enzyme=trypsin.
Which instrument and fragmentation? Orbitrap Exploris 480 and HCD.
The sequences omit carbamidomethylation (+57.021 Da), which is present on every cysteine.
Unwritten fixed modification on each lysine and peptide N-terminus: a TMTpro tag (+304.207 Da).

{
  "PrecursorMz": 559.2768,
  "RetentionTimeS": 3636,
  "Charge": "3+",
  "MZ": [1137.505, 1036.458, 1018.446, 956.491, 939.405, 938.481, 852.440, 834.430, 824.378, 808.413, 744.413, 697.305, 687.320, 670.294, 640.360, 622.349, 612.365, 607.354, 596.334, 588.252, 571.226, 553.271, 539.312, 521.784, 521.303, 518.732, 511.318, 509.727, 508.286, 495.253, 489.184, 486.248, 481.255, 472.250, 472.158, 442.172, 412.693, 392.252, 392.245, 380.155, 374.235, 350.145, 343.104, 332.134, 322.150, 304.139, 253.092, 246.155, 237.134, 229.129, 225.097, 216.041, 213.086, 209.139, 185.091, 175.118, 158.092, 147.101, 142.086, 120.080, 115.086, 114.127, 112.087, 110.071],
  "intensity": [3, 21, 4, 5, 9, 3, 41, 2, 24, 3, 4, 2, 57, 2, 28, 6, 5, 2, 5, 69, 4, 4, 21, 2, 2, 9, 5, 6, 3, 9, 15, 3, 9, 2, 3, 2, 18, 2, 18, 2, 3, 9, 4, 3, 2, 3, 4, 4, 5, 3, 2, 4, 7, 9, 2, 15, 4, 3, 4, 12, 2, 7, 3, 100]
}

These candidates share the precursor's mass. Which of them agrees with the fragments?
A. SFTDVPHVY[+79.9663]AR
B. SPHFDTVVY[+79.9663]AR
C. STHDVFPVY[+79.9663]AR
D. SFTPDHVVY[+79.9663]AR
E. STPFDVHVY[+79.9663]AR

Which one? D, SFTPDHVVY[+79.9663]AR.

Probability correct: 0.99
What each peak is:
* 175.118 = y1 +R
* 246.155 = y2 +A
* 489.184 = y3 +Y[+79.9663]
* 588.252 = y4 +V
* 687.320 = y5 +V
* 824.378 = y6 +H
* 412.693 = y6 2+
* 939.405 = y7 +D
* 1036.458 = y8 +P
* 518.732 = y8 2+
* 1137.505 = y9 +T
* 392.245 = b1 +S
* 539.312 = b2 +F
* 640.360 = b3 +T
* 852.440 = b5 +PD
* 495.253 = b6 2+ +H
* 158.092 = y1-NH3
* 229.129 = y2-NH3
* 472.158 = y3-NH3
* 571.226 = y4-NH3
* 670.294 = y5-NH3
* 1018.446 = y8-H2O
* 509.727 = y8-H2O 2+
* 521.303 = b2-H2O
* 622.349 = b3-H2O
* 834.430 = b5-H2O
* 486.248 = b6-H2O 2+
* 511.318 = a2
* 612.365 = a3
* 553.271 = parent-H2O 3+
* 185.091 = int. PD-CO
* 209.139 = int. HV-CO
* 213.086 = int. PD
* 225.097 = int. DH-CO
* 237.134 = int. HV
* 253.092 = int. DH
* 343.104 = int. VY[+79.9663]
* 350.145 = int. PDH
* 442.172 = int. VVY[+79.9663]
* 110.071 = imm H
* 112.087 = imm R-NH3
* 120.080 = imm F
* 216.041 = imm Y(ph)